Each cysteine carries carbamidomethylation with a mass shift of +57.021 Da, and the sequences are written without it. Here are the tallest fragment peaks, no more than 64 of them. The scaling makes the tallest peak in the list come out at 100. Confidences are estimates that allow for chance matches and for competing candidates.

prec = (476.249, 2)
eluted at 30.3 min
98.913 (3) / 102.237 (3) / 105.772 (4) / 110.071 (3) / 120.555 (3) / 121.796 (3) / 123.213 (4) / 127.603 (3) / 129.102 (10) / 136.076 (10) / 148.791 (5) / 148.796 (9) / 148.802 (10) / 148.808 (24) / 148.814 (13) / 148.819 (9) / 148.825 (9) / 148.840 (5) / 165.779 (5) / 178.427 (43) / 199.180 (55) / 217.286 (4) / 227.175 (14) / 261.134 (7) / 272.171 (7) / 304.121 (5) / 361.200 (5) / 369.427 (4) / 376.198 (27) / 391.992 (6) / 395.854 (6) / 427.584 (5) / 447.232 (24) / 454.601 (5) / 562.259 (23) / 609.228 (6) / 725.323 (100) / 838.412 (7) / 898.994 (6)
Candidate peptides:
#1 LIYDASNR 99%
Formula: C41H66N12O14
Intensity explained: 53%
Backbone bonds with an ion: 5 of 7
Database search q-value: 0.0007
Specificity: one end was not made by the enzyme
Stretches of unproven order: S6-R8
Fragment assignments: imm Y = 136.076, a2 = 199.180, b2 = 227.175, y3 = 376.198, y4 = 447.232, y5 = 562.259, y6 = 725.323, y7 = 838.412

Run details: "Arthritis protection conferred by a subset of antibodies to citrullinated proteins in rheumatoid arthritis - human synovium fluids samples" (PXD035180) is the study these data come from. Material from Homo sapiens was analysed. Peptides were produced with trypsin as the protease. Measured on Orbitrap Fusion Lumos (HCD).